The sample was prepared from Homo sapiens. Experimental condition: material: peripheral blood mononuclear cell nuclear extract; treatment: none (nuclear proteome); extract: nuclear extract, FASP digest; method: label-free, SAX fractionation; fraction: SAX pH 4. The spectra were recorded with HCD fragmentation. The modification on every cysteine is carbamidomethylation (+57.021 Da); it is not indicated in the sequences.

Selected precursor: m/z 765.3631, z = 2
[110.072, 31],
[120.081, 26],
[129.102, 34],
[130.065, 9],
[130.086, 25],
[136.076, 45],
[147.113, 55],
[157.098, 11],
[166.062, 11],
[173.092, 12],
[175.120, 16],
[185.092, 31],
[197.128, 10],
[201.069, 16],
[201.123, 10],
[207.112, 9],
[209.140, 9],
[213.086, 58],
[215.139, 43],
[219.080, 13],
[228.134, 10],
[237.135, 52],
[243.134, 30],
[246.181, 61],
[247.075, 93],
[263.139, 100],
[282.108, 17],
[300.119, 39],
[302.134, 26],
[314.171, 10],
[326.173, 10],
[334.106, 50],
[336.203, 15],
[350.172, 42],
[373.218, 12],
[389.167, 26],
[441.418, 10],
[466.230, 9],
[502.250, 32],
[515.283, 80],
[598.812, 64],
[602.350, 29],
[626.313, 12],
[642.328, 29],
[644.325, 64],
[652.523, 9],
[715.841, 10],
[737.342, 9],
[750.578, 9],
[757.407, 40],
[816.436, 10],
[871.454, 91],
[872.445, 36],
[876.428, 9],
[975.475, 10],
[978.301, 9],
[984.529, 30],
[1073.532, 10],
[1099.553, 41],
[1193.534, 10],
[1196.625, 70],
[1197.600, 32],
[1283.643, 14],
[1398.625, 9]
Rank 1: MDSPDINIEGPDVK (confidence 99%)
Mods: none
Intensity explained: 60%
Bond coverage: 10 of 13
Protein: Neuroblast differentiation-associated protein AHNAK (AHNAK, Q09666)
Residues: 4958-4971
Precursor neutral mass: 1528.712 Da
Ions assigned: 147.113 -> y1+ | 246.181 -> y2+ | 515.283 -> y5+ | 644.325 -> y6+ | 757.407 -> y7+ | 871.454 -> y8+ | 984.529 -> y9+ | 1099.553 -> y10+ | 1196.625 -> y11+ | 598.812 -> y11++ | 1283.643 -> y12+ | 642.328 -> y12++ | 247.075 -> b2+ | 334.106 -> b3+ | 129.102 -> y1-H2O+ | 130.086 -> y1-NH3+ | 626.313 -> y6-H2O+ | 219.080 -> a2+ | 157.098 -> SP-CO internal | 185.092 -> SP internal | 213.086 -> PD internal | 215.139 -> IE-CO internal | 228.134 -> IN internal | 243.134 -> IE internal | 282.108 -> DSP-H2O internal | 300.119 -> DSP internal | 326.173 -> PDI internal